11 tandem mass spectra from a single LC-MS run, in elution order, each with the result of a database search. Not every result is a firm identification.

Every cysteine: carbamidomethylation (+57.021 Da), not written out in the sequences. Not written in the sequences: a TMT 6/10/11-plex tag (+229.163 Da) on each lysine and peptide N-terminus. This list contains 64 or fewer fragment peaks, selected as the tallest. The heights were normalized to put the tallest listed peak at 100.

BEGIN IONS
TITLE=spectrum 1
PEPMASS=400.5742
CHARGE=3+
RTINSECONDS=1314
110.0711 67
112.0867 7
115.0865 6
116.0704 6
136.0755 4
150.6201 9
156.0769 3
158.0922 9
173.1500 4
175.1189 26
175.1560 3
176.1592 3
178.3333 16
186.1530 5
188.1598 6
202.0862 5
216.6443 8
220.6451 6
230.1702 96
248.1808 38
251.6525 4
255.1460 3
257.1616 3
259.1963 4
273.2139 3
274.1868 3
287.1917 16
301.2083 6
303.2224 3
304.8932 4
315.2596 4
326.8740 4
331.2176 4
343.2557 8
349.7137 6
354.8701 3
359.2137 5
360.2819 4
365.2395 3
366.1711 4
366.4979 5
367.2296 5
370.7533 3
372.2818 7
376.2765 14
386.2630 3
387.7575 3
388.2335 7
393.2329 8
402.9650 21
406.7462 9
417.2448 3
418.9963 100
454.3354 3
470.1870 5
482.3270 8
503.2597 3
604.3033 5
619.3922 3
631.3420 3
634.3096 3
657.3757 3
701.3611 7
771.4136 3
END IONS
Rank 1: LRPTDNVR, highly likely
Assigned peaks: 230.1702 whole tag | 175.1189 y1 | 406.7462 b5²⁺ | 158.0922 y1-NH3 | 343.2557 b1 | 482.3270 b2-NH3 | 701.3611 y6 | 388.2335 y3 | 112.0867 immonium R-NH3 | 604.3033 y5 | 315.2596 a1 | 257.1616 y2-NH3 | 503.2597 y4 | 274.1868 y2

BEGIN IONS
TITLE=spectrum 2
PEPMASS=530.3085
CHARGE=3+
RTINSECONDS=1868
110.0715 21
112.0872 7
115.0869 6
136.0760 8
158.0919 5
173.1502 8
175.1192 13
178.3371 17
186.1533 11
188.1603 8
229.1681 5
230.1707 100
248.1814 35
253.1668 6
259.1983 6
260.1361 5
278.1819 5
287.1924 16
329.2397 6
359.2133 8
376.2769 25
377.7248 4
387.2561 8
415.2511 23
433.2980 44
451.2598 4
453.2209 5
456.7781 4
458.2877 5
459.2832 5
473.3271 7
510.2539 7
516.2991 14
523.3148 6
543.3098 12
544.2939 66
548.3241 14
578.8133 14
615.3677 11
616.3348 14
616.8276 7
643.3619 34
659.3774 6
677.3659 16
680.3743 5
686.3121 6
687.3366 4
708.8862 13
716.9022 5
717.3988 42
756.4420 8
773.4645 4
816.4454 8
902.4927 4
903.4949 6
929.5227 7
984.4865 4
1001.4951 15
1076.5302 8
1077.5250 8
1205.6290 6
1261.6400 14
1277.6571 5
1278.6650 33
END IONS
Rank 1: GQEVIREDGK, almost certain
Assigned peaks: 230.1707 whole tag | 544.2939 b3 | 433.2980 y2 | 643.3619 b4 | 376.2769 y1 | 415.2511 b2 | 287.1924 b1 | 677.3659 y4 | 578.8133 b8²⁺ | 516.2991 a3 | 548.3241 y3 | 615.3677 a4 | 816.4454 y5-NH3 | 756.4420 b5 | 387.2561 a2 | 112.0872 immonium R-NH3 | 929.5227 y6-NH3 | 523.3148 y7²⁺ | 259.1983 a1 | 456.7781 b6²⁺

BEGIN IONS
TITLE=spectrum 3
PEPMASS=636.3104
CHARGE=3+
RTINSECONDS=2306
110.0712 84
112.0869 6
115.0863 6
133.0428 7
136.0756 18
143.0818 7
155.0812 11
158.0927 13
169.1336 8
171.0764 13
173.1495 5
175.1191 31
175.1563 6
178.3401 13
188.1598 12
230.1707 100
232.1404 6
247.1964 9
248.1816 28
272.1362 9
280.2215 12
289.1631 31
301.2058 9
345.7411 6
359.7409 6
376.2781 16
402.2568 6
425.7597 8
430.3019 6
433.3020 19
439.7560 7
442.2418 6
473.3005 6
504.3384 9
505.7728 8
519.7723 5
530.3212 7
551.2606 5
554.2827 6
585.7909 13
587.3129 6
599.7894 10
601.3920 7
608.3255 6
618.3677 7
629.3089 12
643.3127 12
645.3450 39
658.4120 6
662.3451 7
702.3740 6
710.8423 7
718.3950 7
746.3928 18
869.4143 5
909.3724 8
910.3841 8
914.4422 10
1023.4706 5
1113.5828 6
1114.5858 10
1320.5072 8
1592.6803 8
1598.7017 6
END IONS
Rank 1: KMCCCSYNIGR, almost certain
Assigned peaks: 230.1707 whole tag | 175.1191 y1 | 136.0756 immonium Y | 158.0927 y1-NH3 | 599.7894 b5²⁺ | 1320.5072 y10 | 439.7560 b3²⁺ | 133.0428 immonium C(cam) | 232.1404 y2 | 112.0869 immonium R-NH3 | 442.2418 y4-NH3 | 359.7409 b2²⁺ | 519.7723 b4²⁺

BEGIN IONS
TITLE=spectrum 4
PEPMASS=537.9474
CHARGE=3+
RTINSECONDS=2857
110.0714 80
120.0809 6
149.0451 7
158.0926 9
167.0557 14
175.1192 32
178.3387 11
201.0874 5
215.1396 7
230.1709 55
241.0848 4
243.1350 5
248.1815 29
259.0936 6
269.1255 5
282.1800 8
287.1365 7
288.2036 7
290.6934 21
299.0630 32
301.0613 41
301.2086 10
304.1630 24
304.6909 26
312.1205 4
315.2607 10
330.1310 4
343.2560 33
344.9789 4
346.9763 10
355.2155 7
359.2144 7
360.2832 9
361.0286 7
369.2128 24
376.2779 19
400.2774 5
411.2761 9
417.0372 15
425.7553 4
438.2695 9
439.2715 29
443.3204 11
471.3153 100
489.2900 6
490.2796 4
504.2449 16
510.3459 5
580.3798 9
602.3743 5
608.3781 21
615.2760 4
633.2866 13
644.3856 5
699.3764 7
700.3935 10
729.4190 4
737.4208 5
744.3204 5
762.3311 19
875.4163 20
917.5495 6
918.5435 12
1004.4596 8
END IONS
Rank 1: LQHELEEAEER, about even; else IQHELEEAEER, about even
These differ only by I and L, which have the same mass.
Assigned peaks (top candidate): 471.3153 b2 | 110.0714 immonium H | 230.1709 whole tag | 343.2560 b1 | 175.1192 y1 | 304.6909 b3²⁺ | 304.1630 y2 | 369.2128 b4²⁺ | 608.3781 b3 | 875.4163 y7 | 762.3311 y6 | 504.2449 y4 | 633.2866 y5 | 443.3204 a2 | 315.2607 a1 | 158.0926 y1-NH3 | 580.3798 a3 | 1004.4596 y8 | 215.1396 int. EL-CO | 287.1365 y2-NH3 | 259.0936 int. EE | 201.0874 int. EA | 744.3204 y6-H2O | 243.1350 int. EL | 737.4208 b4 | 330.1310 int. EEA | 615.2760 y5-H2O | 425.7553 b5²⁺ | 490.2796 b6²⁺ | 312.1205 int. EEA-H2O | 241.0848 int. EE-H2O

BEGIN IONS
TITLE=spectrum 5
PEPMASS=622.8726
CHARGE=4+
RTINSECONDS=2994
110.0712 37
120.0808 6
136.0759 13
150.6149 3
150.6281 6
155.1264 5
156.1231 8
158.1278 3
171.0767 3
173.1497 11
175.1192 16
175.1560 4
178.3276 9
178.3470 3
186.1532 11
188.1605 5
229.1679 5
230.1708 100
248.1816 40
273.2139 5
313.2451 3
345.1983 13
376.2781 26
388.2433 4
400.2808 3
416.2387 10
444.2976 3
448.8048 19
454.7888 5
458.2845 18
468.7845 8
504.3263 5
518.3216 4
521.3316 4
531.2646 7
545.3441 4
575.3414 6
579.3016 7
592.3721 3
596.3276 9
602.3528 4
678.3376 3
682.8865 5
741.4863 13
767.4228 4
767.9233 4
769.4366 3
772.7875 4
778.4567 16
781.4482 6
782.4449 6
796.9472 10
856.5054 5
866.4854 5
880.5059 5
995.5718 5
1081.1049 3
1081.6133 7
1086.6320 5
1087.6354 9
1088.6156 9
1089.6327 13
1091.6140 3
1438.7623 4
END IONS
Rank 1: DAYKVNTNLDYKK, almost certain
Assigned peaks: 230.1708 whole tag | 376.2781 y1 | 448.8048 y3²⁺ | 136.0759 immonium Y | 345.1983 b1 | 416.2387 b2 | 796.9472 b10²⁺ | 468.7845 b4²⁺ | 579.3016 b3 | 575.3414 b6²⁺ | 682.8865 b8²⁺ | 388.2433 a2 | 518.3216 b5²⁺ | 592.3721 int. AYK

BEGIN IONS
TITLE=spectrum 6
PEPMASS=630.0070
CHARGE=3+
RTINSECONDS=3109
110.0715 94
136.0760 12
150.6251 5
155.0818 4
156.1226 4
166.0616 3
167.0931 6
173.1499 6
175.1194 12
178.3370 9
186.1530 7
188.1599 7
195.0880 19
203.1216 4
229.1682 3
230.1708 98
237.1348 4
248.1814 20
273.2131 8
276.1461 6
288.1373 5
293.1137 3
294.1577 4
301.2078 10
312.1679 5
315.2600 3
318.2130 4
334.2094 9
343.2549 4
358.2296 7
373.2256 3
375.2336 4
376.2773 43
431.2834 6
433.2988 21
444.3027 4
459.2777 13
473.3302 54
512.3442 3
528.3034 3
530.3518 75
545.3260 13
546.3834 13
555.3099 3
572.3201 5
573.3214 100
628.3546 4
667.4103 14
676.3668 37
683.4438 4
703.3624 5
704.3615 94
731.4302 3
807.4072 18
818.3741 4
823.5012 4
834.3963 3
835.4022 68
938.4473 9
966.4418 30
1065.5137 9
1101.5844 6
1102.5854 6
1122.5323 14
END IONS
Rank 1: AGTNMMMVGVHGPK, almost certain
Assigned peaks: 573.3214 b4 | 230.1708 whole tag | 110.0715 immonium H | 704.3615 b5 | 530.3518 y3 | 835.4022 b6 | 473.3302 y2 | 376.2773 y1 | 676.3668 a5 | 966.4418 b7 | 195.0880 int. HG | 807.4072 a6 | 1122.5323 b9 | 667.4103 y4 | 459.2777 b3 | 545.3260 a4 | 301.2078 b1 | 334.2094 y4²⁺ | 938.4473 a7 | 1065.5137 b8 | 273.2131 a1 | 358.2296 b2 | 167.0931 int. HG-CO | 431.2834 a3 | 288.1373 int. MVG | 155.0818 int. GP | 375.2336 y5-NH3²⁺ | 237.1348 int. VH | 294.1577 int. GVH | 823.5012 y6 | 818.3741 b6-NH3 | 555.3099 b4-H2O | 512.3442 y3-H2O

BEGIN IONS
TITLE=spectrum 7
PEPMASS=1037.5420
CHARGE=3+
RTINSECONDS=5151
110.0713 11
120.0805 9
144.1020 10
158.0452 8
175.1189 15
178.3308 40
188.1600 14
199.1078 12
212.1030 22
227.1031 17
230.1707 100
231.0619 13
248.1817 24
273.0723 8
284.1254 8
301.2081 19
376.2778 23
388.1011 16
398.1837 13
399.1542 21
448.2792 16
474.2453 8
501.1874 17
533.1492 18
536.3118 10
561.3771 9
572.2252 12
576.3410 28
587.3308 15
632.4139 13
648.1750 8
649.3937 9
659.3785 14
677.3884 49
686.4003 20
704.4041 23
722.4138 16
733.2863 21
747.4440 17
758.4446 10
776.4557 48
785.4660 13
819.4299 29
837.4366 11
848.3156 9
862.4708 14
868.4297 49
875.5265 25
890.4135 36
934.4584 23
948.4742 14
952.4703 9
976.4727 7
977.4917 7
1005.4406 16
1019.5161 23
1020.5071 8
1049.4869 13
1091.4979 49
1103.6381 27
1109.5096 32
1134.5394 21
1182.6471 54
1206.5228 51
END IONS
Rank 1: AFQTVVLDPEGDAQIDPNWVVLNQGR, almost certain
Assigned peaks: 230.1707 whole tag | 1182.6471 y10 | 677.3884 b4 | 776.4557 b5 | 576.3410 b3 | 1103.6381 b8 | 875.5265 b6 | 399.1542 int. DPEG | 686.4003 y6 | 301.2081 b1 | 448.2792 b2 | 587.3308 y5 | 175.1189 y1 | 659.3785 b4-H2O | 398.1837 int. PNW | 785.4660 y7 | 758.4446 b5-H2O | 649.3937 a4 | 120.0805 immonium F | 284.1254 int. PEG | 474.2453 y4

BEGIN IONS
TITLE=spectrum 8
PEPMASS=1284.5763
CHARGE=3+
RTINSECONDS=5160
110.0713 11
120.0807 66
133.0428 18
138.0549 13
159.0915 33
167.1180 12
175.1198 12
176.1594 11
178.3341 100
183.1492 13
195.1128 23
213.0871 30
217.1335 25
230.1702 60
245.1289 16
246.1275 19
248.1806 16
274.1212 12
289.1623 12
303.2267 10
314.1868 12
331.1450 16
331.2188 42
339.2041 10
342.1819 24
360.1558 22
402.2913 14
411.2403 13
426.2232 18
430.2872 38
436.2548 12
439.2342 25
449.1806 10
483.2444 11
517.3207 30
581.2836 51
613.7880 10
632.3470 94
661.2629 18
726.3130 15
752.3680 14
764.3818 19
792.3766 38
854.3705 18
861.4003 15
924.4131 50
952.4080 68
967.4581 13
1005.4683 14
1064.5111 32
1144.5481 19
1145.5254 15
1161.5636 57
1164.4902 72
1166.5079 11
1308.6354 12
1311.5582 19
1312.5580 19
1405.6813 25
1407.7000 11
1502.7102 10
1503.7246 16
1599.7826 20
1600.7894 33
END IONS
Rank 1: TVSDCCPDFWDFCLGVPPPFPPIQGCM[Oxidation]HGGR, highly likely
Assigned peaks: 632.3470 b4 | 1164.4902 b8 | 952.4080 b6 | 120.0807 immonium F | 230.1702 whole tag | 1161.5636 y11-CH4SO | 924.4131 a6 | 331.2188 b1 | 792.3766 b5 | 430.2872 b2 | 159.0915 immonium W | 1600.7894 y15-CH4SO M+1 | 1064.5111 y10-CH4SO | 517.3207 b3 | 1405.6813 y13-CH4SO | 439.2342 int. PPPF | 342.1819 int. PPF | 360.1558 int. PDF | 1599.7826 y15-CH4SO | 1312.5580 b9 M+1 | 764.3818 a5 | 1311.5582 b9 | 426.2232 y4 | 133.0428 immonium C(cam) | 854.3705 y8-CH4SO | 661.2629 int. PDFWD | 331.1450 int. CLG | 726.3130 y7-CH4SO | 402.2913 a2 | 967.4581 y9-CH4SO | 289.1623 y3 | 175.1198 y1 | 436.2548 int. PPIQ | 1308.6354 y12-CH4SO | 110.0713 immonium H | 339.2041 int. PIQ | 303.2267 a1 | 449.1806 int. DFW

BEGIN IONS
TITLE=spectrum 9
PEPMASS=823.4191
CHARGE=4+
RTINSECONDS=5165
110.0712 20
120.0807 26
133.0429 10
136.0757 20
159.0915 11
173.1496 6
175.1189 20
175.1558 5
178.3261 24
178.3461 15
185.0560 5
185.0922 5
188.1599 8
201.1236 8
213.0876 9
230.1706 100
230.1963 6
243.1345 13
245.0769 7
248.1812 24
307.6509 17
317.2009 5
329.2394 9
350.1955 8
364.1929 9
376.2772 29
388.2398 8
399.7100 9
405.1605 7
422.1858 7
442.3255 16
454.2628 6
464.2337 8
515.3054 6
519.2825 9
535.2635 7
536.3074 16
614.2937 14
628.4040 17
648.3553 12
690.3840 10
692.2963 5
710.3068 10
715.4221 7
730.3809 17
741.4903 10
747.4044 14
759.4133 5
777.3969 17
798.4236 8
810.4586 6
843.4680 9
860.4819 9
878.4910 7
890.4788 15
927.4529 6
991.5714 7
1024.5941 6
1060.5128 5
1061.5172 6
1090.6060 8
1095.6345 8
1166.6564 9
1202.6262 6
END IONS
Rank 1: VLWLADCDVSDSSCSSLAATLLANHSLR, highly likely
Assigned peaks: 230.1706 whole tag | 175.1189 y1 | 110.0712 immonium H | 628.4040 b3 | 442.3255 b2 | 159.0915 immonium W | 741.4903 b4 | 133.0429 immonium C(cam) | 1166.6564 y11 | 329.2394 b1 | 1095.6345 y10 | 798.4236 y15-H2O²⁺ | 1024.5941 y9 | 1202.6262 b8 | 810.4586 y7

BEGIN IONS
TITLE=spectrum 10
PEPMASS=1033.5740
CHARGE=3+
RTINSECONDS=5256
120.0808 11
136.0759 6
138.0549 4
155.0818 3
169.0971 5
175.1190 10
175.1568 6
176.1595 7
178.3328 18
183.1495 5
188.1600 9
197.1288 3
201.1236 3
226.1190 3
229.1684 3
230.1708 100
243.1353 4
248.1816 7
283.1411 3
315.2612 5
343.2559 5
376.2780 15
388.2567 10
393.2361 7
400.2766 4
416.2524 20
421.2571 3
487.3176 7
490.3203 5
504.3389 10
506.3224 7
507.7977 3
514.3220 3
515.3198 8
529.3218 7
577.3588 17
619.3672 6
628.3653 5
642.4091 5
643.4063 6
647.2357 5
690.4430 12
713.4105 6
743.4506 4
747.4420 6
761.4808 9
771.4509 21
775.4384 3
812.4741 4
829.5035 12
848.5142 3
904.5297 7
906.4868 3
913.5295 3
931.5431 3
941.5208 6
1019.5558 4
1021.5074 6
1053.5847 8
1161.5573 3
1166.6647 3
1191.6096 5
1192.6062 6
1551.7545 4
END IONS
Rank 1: IGNNFMDGLKDGIILCEFINK, highly likely
Assigned peaks: 230.1708 whole tag | 376.2780 y1 | 120.0808 immonium F | 747.4420 a5 | 1021.5074 b7 | 1192.6062 b9 M+1 | 628.3653 b4 | 343.2559 b1 | 315.2612 a1 | 490.3203 y2 | 1191.6096 b9 | 400.2766 b2 | 906.4868 b6 | 514.3220 b3 | 775.4384 b5

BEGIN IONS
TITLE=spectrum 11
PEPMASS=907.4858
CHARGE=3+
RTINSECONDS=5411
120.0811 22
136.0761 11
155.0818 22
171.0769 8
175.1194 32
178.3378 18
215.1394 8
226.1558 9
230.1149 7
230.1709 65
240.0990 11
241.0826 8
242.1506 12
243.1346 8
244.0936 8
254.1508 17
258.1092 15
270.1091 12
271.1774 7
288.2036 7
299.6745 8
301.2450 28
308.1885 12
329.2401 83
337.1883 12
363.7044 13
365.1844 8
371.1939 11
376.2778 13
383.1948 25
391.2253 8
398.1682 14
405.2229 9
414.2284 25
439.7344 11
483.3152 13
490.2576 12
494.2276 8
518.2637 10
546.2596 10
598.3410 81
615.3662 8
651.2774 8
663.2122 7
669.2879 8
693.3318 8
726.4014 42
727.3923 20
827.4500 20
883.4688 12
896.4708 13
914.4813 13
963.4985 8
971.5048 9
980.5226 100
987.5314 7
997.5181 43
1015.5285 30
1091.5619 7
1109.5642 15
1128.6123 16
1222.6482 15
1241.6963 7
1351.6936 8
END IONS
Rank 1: VPGDQTSTIIQELEPGVEYFIR, almost certain
Assigned peaks: 980.5226 y8 | 329.2401 b1 | 598.3410 b4 | 230.1709 whole tag | 997.5181 b8-H2O | 726.4014 b5 | 175.1194 y1 | 1015.5285 b8 | 301.2450 a1 | 383.1948 int. EPGV | 120.0811 immonium F | 155.0818 int. PG | 827.4500 b6 | 254.1508 int. PGV | 1128.6123 b9 | 1222.6482 y10 | 258.1092 int. QE | 1109.5642 y9 | 398.1682 int. PGDQ | 914.4813 b7 | 896.4708 b7-H2O | 483.3152 b3 | 270.1091 int. PGD | 242.1506 int. IQ | 883.4688 y7 | 240.0990 int. QE-H2O | 371.1939 int. IQE | 136.0761 immonium Y | 546.2596 int. PGVEY | 215.1394 int. TI | 1351.6936 y11 | 963.4985 y8-NH3 | 244.0936 int. DQ | 299.6745 y4²⁺ | 243.1346 int. EL | 987.5314 a8 | 271.1774 y2-NH3 | 230.1149 int. QT | 288.2036 y2 | 1241.6963 b10 | 1091.5619 y9-H2O

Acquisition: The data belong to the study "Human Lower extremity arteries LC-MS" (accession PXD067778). The sample was prepared from Homo sapiens. Protease: trypsin. Acquisition: HCD on TripleTOF 5600.